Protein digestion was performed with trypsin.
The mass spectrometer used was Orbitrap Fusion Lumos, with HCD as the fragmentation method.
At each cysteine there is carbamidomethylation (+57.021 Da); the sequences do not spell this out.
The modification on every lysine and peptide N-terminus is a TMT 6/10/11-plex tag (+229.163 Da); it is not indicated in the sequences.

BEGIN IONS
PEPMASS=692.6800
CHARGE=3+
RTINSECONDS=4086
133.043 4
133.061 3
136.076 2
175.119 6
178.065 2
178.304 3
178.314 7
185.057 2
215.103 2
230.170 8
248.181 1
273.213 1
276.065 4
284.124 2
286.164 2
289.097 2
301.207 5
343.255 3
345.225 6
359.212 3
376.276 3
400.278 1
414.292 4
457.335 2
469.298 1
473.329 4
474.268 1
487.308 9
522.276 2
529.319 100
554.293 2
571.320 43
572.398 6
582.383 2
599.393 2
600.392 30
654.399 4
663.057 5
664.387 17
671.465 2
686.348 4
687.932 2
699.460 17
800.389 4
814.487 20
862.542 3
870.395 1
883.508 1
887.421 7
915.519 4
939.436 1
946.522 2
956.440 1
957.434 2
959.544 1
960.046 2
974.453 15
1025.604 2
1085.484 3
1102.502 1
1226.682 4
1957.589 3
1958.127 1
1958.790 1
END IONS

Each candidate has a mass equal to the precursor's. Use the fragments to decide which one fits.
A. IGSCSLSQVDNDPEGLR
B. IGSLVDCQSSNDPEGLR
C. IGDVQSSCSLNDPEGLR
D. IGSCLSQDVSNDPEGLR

B, that is, IGSLVDCQSSNDPEGLR.

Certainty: confident
Peak assignments: {"133.043": "Imm-C(cam)", "175.119": "y1", "215.103": "internal-VD", "230.170": "cleaved tag", "276.065": "internal-DC", "284.124": "internal-PEG", "286.164": "y5++", "289.097": "internal-CQ", "343.255": "b1", "345.225": "y3", "400.278": "b2", "469.298": "b3-H2O", "474.268": "y4", "487.308": "b3", "554.293": "y5-NH3", "571.320": "y5", "572.398": "a4", "582.383": "b4-H2O", "600.392": "b4", "671.465": "a5", "686.348": "y6", "699.460": "b5", "800.389": "y7", "814.487": "b6", "870.395": "y8-NH3", "887.421": "y8", "956.440": "y9-H2O", "957.434": "y9-NH3", "974.453": "y9", "1085.484": "y10-NH3"}